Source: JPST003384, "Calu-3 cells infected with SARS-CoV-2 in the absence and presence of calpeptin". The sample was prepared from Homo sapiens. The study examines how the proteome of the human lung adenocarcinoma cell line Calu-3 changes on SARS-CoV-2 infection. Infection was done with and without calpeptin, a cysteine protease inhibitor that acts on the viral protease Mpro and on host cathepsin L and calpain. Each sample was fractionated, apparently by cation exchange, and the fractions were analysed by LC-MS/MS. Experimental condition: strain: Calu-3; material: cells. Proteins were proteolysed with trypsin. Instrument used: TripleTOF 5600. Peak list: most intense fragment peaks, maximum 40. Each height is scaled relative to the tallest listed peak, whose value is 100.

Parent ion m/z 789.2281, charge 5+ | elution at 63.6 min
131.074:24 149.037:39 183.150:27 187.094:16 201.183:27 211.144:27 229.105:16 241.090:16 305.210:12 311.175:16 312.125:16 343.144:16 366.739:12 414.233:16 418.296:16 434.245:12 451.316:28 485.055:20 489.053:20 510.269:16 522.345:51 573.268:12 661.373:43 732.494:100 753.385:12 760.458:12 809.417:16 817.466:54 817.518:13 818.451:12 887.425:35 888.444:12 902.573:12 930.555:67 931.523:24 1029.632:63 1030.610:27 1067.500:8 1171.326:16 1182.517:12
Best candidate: (itraq8)-IQDVGLVPMGGVMSGAVPAAAAQEAVEEDIPIAK(itraq8) (prob. 90%)
Modifications: an iTRAQ 8-plex tag on the N-terminus and an iTRAQ 8-plex tag on K34
Bonds covered: 9 of 33
Protein's organism: Homo sapiens
Neutral mass: 3941.104 Da
Stretches of unproven order: Q2-D3, P8-I30, P31-I32
Peak assignments: 451.316 y1, 522.345 y2, 732.494 y4, 418.296 b1, 661.373 b3, 760.458 b4, 817.466 b5, 930.555 b6, 1029.632 b7, 183.150 internal IP-CO, 211.144 internal IP, 343.144 internal PMGG, 510.269 internal PAAAAQ, 305.210 intact tag